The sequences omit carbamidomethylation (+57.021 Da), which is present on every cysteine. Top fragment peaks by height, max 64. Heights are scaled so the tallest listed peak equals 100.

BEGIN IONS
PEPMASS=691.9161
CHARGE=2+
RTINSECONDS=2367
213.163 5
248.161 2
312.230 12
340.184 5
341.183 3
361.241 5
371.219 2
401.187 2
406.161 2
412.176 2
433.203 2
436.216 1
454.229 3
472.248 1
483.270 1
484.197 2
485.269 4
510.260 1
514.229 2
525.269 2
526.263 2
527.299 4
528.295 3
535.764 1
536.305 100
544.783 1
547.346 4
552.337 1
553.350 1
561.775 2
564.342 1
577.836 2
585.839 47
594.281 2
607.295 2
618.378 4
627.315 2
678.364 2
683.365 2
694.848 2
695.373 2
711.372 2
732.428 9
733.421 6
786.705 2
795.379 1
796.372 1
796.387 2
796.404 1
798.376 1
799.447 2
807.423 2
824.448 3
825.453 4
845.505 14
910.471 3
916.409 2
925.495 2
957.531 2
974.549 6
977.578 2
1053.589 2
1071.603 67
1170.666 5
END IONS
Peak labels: 248.161 is y2, 361.241 is y3, 547.346 is y5, 618.378 is y6, 732.428 is y7, 845.505 is y8, 974.549 is y9, 1071.603 is y10, 536.305 is y10 2+, 1170.666 is y11, 585.839 is y11 2+, 213.163 is b2, 312.230 is b3, 957.531 is y9-NH3, 1053.589 is y10-H2O, 527.299 is y10-H2O 2+, 340.184 is internal-PEI, 454.229 is internal-PEIN, 525.269 is internal-PEINA
Proposed peptide: LVVPEINASVLTK
Confidence in the match: firm
Also possible: none
Mods: none
Formula: C63H111N15O19
Explained intensity: 76%
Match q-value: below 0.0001
Residues whose order the peaks leave open: L1-V2, S9-V10, T12-K13

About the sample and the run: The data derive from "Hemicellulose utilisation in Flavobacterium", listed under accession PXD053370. Organism: Flavobacterium sp. F52. Sample details: strain: DSM2064 (UW101); material: whole cells; medium: minimal A medium with xyloglucan. Protease used: trypsin. MS used: Orbitrap Fusion.